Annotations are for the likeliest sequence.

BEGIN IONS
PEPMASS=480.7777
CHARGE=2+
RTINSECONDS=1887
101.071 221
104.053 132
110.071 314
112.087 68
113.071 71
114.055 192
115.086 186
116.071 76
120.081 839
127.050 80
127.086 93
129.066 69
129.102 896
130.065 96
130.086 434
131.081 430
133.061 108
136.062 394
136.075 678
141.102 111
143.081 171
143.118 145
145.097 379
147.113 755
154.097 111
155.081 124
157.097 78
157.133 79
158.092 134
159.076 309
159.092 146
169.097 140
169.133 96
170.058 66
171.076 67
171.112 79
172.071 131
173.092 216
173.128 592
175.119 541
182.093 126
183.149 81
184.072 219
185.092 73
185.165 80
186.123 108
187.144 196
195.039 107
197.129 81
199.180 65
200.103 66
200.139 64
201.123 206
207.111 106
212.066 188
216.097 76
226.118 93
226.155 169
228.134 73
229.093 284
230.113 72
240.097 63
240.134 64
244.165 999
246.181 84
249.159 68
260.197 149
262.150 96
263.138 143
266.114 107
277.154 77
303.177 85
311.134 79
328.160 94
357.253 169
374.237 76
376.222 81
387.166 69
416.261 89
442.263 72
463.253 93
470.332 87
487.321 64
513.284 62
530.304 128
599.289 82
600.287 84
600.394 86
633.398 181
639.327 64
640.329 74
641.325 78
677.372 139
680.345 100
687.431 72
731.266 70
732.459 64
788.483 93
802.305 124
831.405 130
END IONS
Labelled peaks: 129.102: y1-H2O, 130.086: y1-NH3, 136.075: immonium Y, 147.113: y1, 212.066: b2-NH3, 226.155: y2-H2O, 229.093: b2, 244.165: y2, 311.134: b3-NH3, 328.160: b3, 357.253: y3, 376.222: int VYL, 470.332: y4, 633.398: y5, 732.459: y6
Peptide candidates:
  NNVYLLPK: 99%
Modified residues: none
Calculated mass: 959.5440 Da
Precursor error: -3.3 ppm
Intensity explained: 30%
Cleavages seen: 6 of 7
Residues whose order the peaks leave open: none

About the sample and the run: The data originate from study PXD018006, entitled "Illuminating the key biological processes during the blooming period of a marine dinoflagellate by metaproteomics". The sample is from Prorocentrum donghaiense. Recorded for this sample: material: cells (field phytoplankton); setting: coastal sea, dinoflagellate bloom area; extract: tryptic peptides, high-pH reversed-phase fraction. Enzymatic digestion was performed using trypsin. Spectra were recorded on Q Exactive HF using HCD fragmentation.